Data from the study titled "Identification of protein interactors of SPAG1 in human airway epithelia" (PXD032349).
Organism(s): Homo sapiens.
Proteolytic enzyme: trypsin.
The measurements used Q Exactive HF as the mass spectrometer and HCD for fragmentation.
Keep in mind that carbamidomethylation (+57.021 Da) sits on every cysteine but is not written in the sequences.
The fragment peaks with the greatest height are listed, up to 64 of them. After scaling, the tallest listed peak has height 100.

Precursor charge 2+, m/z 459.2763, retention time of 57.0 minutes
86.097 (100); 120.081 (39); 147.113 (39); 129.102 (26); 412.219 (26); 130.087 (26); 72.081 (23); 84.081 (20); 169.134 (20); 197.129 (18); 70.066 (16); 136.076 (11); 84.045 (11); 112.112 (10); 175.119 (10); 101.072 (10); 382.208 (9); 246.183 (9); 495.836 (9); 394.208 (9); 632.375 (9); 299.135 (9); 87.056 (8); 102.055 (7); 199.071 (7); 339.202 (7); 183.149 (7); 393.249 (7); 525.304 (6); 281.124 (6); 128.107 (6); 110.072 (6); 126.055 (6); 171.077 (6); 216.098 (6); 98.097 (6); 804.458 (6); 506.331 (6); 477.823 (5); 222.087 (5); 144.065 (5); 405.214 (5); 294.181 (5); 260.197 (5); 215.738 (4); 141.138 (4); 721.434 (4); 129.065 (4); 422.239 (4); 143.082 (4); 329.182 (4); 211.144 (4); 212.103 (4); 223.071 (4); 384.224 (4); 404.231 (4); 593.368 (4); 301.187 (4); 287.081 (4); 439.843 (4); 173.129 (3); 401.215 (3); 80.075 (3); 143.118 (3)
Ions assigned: {"imm V": 72.081, "imm Q-NH3": 84.045, "imm K-NH3": 84.081, "imm L/I": 86.097, "imm Q": 101.072, "a1": 112.112, "imm F": 120.081, "y1-H2O": 129.102, "y1-NH3": 130.087, "y1": 147.113, "a2": 169.134, "b2": 197.129, "internal-SQ": 216.098, "y2": 246.183, "internal-SQI": 329.182, "a4": 384.224, "y3": 393.249, "b4-H2O": 394.208, "b4": 412.219, "y4": 506.331, "b5": 525.304, "y6": 721.434}
Peptide call: [Delta:H(2)C(2)]-LGSQIFVK, probability 0.80; alternatively other, probability 0.20
Observed mass: 916.538 Da